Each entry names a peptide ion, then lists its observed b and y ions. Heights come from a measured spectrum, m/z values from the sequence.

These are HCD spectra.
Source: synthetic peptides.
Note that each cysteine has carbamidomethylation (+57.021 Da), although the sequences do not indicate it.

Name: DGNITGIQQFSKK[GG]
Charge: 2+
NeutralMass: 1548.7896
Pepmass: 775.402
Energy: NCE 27
peakList:
  173.056: 70  # b2
  261.156: 280  # y1
  287.099: 1000  # b3
  389.251: 210  # y2
  400.183: 210  # b4
  440.238: 10  # y6++
  476.283: 330  # y3
  501.230: 200  # b5
  525.291: 10  # y8++
  558.252: 130  # b6
  575.814: 110  # y9++
  623.351: 290  # y4
  632.356: 90  # y10++
  671.336: 110  # b7
  689.378: 40  # y11++
  717.889: 50  # y12++
  751.410: 170  # y5
  799.394: 40  # b8
  879.468: 310  # y6
  927.453: 40  # b9
  992.552: 110  # y7
  1049.574: 540  # y8
  1074.521: 30  # b10
  1150.621: 680  # y9
  1161.553: 10  # b11
  1263.706: 50  # y10
  1289.648: 10  # b12

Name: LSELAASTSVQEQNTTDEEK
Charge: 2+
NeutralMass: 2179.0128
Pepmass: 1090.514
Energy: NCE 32
peakList:
  147.113: 90  # y1
  201.123: 250  # b2
  276.155: 110  # y2
  330.166: 960  # b3
  405.198: 150  # y3
  443.250: 260  # b4
  514.287: 200  # b5
  520.225: 290  # y4
  585.324: 220  # b6
  621.273: 370  # y5
  672.356: 70  # b7
  704.315: 90  # y12++
  722.320: 350  # y6
  836.363: 540  # y7
  964.422: 320  # y8
  1093.464: 590  # y9
  1221.523: 760  # y10
  1320.591: 460  # y11
  1407.623: 840  # y12
  1508.671: 650  # y13
  1595.703: 1000  # y14
  1666.740: 710  # y15
  1737.777: 390  # y16

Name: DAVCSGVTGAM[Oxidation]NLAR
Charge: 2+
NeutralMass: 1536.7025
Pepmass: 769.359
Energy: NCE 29
peakList:
  175.119: 110  # y1
  187.071: 370  # b2
  246.156: 120  # y2
  286.140: 370  # b3
  359.240: 20  # y3
  425.216: 20  # y8++
  446.170: 80  # b4
  473.283: 50  # y4
  533.202: 20  # b5
  590.224: 100  # b6
  620.318: 100  # y5
  626.792: 140  # y12++
  676.326: 40  # y13++
  689.292: 60  # b7
  691.356: 100  # y6
  748.377: 590  # y7
  790.340: 40  # b8
  849.425: 1000  # y8
  948.493: 160  # y9
  1005.515: 430  # y10
  1065.434: 20  # b11
  1092.547: 540  # y11
  1252.577: 350  # y12

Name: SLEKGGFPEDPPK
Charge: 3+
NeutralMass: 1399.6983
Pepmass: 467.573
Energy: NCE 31
peakList:
  147.113: 50  # y1
  201.123: 110  # b2
  244.166: 170  # y2
  258.145: 30  # b5++
  330.166: 10  # b3
  341.218: 1000  # y3
  341.674: 120  # y6++
  360.190: 10  # b7++
  456.245: 50  # y4
  572.304: 80  # b6
  585.288: 60  # y5
  682.341: 200  # y6
  719.372: 140  # b7
  943.452: 40  # y9

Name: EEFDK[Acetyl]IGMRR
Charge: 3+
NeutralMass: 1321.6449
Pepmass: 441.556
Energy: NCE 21
peakList:
  259.092: 30  # b2
  260.145: 170  # y4++
  316.687: 150  # y5++
  401.739: 290  # y6++
  459.253: 780  # y7++
  532.787: 1000  # y8++
  597.308: 60  # y9++

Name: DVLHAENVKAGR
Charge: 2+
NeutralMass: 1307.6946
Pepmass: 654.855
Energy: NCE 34
peakList:
  175.119: 240  # y1
  215.103: 220  # b2
  232.140: 60  # y2
  303.178: 100  # y3
  328.187: 30  # b3
  422.735: 40  # y8++
  431.272: 90  # y4
  465.246: 170  # b4
  491.265: 1000  # y9++
  536.283: 120  # b5
  547.807: 340  # y10++
  597.341: 80  # y11++
  644.384: 140  # y6
  665.325: 30  # b6
  773.426: 340  # y7
  779.368: 30  # b7
  844.464: 800  # y8
  878.437: 50  # b8
  981.522: 290  # y9
  1094.607: 50  # y10

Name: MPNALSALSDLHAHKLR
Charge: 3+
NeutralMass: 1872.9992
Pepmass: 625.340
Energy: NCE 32
peakList:
  175.119: 190  # y1
  229.101: 110  # b2
  288.203: 90  # y2
  312.701: 20  # y5++
  343.143: 180  # b3
  381.230: 180  # y6++
  414.181: 210  # b4
  416.298: 120  # y3
  437.772: 340  # y7++
  495.286: 50  # y8++
  527.265: 60  # b5
  538.802: 160  # y9++
  553.357: 250  # y4
  595.344: 230  # y10++
  624.394: 360  # y5
  630.862: 280  # y11++
  661.332: 10  # b13++
  674.378: 1000  # y12++
  685.334: 20  # b7
  730.920: 480  # y13++
  761.453: 190  # y6
  766.439: 380  # y14++
  798.418: 20  # b8
  823.460: 430  # y15++
  871.987: 230  # y16++
  874.537: 90  # y7
  989.564: 60  # y8
  1000.477: 20  # b10
  1076.596: 130  # y9
  1189.680: 60  # y10
  1260.717: 40  # y11
  1347.749: 70  # y12

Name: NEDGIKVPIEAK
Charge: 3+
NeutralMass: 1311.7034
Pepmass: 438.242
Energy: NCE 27
peakList:
  147.113: 80  # y1
  218.150: 220  # y2
  244.093: 90  # b2
  279.168: 620  # y5++
  328.703: 30  # y6++
  347.193: 150  # y3
  359.120: 20  # b3
  392.750: 90  # y7++
  416.141: 60  # b4
  427.224: 120  # b8++
  449.292: 20  # y8++
  460.277: 140  # y4
  477.803: 280  # y9++
  529.225: 60  # b5
  535.316: 390  # y10++
  557.329: 1000  # y5
  599.838: 170  # y11++
  656.398: 150  # y6
  756.389: 30  # b7
  784.493: 70  # y7